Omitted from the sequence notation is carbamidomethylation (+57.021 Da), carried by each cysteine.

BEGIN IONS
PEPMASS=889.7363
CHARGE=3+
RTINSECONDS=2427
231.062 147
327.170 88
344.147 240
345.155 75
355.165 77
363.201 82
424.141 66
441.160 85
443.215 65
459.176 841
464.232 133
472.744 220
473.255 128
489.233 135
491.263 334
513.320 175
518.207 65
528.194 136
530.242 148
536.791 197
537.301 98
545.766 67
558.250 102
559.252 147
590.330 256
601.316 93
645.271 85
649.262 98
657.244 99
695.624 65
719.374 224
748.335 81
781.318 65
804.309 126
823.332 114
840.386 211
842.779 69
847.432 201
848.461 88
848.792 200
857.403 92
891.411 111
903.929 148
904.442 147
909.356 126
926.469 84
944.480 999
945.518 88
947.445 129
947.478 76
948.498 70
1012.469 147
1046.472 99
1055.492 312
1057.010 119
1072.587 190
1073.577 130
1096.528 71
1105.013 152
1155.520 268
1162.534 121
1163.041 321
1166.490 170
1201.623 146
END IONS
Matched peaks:
b2 231.062
b3 344.147
int. PQE 355.165
y3 363.201
b4-H2O 441.160
int. DLDV 443.215
b4 459.176
y8-NH3^2+ 464.232
y8^2+ 472.744
y4-H2O 473.255
y4 491.263
y9^2+ 536.791
b5 558.250
y5 590.330
y10^2+ 601.316
b6 645.271
y6 719.374
y7 847.432
y15^2+ 903.929
y8-H2O 926.469
y8 944.480
y16^2+ 947.445
b10 1046.472
y18^2+ 1055.492
y9 1072.587
y19-NH3^2+ 1096.528
y19^2+ 1105.013
y20^2+ 1162.534
y20^2+ iso1 1163.041
y10 1201.623
Peptide: DDLDVSESKGCMEEKPQEVQTSR - confident
Chemical formula: C106H175N31O45S2
Calculated monoisotopic mass: 2666.1800 Da
Matched intensity: 61%
Backbone bonds with an ion: 16 of 22
Protein match: NAD-dependent protein deacetylase sirtuin-1 (SIRT1, Q96EB6)
Termini: one end was not made by the enzyme
Order not fixed by the main ion series: K9-G10, C11-E13, T21-R23

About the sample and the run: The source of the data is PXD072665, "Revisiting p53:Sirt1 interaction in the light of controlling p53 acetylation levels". Species of origin: Homo sapiens. The sample: material: recombinant Sirt1; treatment: DSBU cross-linking; extract: AspN and trypsin digest. enzyme=trypsin.